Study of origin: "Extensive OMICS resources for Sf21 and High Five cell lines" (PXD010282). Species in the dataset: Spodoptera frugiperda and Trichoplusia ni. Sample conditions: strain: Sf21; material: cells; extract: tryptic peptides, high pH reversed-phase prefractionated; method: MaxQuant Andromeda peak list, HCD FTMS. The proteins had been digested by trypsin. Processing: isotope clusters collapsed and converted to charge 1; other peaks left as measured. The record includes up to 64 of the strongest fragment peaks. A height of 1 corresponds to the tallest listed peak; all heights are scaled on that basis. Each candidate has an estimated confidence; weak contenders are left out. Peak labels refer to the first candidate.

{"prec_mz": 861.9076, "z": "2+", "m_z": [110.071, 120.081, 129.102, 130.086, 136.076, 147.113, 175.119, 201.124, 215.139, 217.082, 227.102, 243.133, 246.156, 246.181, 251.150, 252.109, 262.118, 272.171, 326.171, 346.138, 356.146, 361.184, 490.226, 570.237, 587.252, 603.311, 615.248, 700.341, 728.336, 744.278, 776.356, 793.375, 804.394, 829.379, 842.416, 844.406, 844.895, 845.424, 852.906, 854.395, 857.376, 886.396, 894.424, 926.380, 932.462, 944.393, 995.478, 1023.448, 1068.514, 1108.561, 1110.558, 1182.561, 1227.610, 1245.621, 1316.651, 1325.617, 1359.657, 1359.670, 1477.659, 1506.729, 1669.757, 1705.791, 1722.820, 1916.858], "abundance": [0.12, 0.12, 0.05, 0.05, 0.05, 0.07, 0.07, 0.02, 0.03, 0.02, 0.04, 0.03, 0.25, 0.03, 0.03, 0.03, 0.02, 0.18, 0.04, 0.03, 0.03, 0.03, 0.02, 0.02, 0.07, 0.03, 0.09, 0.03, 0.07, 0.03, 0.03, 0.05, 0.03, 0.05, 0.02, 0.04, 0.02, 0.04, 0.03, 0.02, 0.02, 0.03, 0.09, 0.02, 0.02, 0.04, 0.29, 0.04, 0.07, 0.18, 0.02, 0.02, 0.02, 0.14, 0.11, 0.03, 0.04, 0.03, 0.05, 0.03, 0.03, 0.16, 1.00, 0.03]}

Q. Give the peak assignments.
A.
- 175.119: y1
- 246.156: y2
- 361.184: y3
- 490.226: y4
- 603.311: y5
- 793.375: y6
- 894.424: y7
- 995.478: y8
- 1108.561: y9
- 1245.621: y10
- 1359.670: y11
- 1506.729: y12
- 804.394: y13 2+
- 217.082: b2
- 615.248: b5
- 728.336: b6
- 829.379: b7
- 1477.659: b12
- 776.356: y6-NH3
- 1227.610: y10-H2O
- 346.138: b3-H2O
- 587.252: a5
- 700.341: a6
- 852.906: precursor-H2O 2+
- 215.139: LT internal
- 243.133: LE internal
- 251.150: HL internal
- 252.109: NH internal
- 262.118: FN internal
- 110.071: imm. H
- 120.081: imm. F

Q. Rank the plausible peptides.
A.
#1 DTFNHLTTW(kyn)LEDAR (confidence 90%)

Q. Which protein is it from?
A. Ras-related protein Rab-2A (LOC118265658, A0A9R0EHD0, Spodoptera frugiperda), residues 92 to 105; the same sequence is also encoded elsewhere (other genes: 1).

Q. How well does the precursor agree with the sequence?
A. The theoretical value, m/z 861.9077, yields a relative error of -0.2 ppm.

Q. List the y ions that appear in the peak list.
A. y1, y2, y3, y4, y5, y6, y7, y8, y9, y10, y11, y12 and y13.

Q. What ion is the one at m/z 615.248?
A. The signal at m/z 615.248 corresponds to b5, namely the first 5 residues (DTFNH), charge 1+.